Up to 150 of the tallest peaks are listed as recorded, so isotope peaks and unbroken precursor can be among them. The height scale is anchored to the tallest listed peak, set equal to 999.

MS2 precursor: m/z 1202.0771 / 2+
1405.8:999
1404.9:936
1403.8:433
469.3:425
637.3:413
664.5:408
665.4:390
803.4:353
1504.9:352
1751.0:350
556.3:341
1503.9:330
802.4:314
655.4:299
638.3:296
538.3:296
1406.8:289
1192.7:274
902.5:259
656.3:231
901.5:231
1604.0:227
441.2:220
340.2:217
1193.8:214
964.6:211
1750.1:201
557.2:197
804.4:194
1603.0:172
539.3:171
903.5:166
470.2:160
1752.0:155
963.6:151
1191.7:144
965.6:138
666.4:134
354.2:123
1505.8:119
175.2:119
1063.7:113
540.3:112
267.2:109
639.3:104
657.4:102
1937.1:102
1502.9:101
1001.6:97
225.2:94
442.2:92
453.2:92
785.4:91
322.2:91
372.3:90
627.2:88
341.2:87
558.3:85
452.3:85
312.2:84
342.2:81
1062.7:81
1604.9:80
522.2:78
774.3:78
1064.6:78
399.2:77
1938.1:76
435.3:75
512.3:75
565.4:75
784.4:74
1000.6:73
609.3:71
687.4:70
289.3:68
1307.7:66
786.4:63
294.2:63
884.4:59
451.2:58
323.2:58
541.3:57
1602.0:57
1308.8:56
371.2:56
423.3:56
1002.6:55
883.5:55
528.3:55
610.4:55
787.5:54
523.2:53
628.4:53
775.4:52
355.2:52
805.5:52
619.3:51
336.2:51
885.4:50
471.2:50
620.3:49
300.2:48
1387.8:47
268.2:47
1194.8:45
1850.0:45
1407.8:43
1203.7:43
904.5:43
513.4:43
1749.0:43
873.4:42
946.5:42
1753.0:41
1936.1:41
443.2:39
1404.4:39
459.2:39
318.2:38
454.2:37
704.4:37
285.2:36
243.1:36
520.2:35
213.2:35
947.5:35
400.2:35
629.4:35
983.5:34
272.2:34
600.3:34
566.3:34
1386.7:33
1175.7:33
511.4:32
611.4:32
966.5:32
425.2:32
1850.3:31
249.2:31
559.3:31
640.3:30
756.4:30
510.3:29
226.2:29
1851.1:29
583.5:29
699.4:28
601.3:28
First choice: N(deam)SHESVFVVPDEVPSDVLYNR
P(correct): 0.90
Modified residues: deamidation on N1
Monoisotopic mass: 2402.1390 Da
Error: +0.3 ppm
Matched intensity: 32%
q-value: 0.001
Protein match: Hexamerin 70b (Hex70b, Q6J4Q1)
Protein positions: 558-578
Organism: Apis mellifera
Observed mass: 2402.140 Da
Order not shown by the fragments: N1-H3, P10-D11, P14-D16, L18-Y19, N20-R21
Fragment assignments: 175.2 y1+ or a2+ | 272.2 y2-NH3+ | 289.3 y2+ | 312.2 a3+ | 322.2 b3-H2O+ | 340.2 b3+ | 435.3 y3-NH3+ | 441.2 a4+ | 451.2 b4-H2O+ | 452.3 y3+ or b4-NH3+ | 469.3 b4+ | 470.2 b4+ 13C | 528.3 a5+ | 538.3 b5-H2O+ | 556.3 b5+ | 565.4 y4+ | 566.3 y4+ 13C | 637.3 b6-H2O+ | 655.4 b6+ | 664.5 y5+ | 774.3 a7+ | 784.4 b7-H2O+ | 785.4 b7-NH3+ | 802.4 b7+ | 873.4 a8+ | 883.5 b8-H2O+ | 884.4 b8-NH3+ | 901.5 b8+ | 946.5 y8-NH3+ | 963.6 y8+ | 983.5 b9-NH3+ | 1000.6 b9+ | 1062.7 y9+ | 1191.7 y10+ | 1386.7 y12-NH3+ | 1403.8 y12+ | 1502.9 y13+ | 1602.0 y14+ | 1749.0 y15+

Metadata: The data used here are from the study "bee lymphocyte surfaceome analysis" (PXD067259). Sample origin: Apis mellifera. The sample: material: hemocytes; extract: cell-surface tryptic shaving peptides. The protein sample was treated with trypsin for digestion. Instrument: Orbitrap Exploris 240 (fragmentation by HCD). Fragment masses are of low resolution, good to about 0.5 m/z.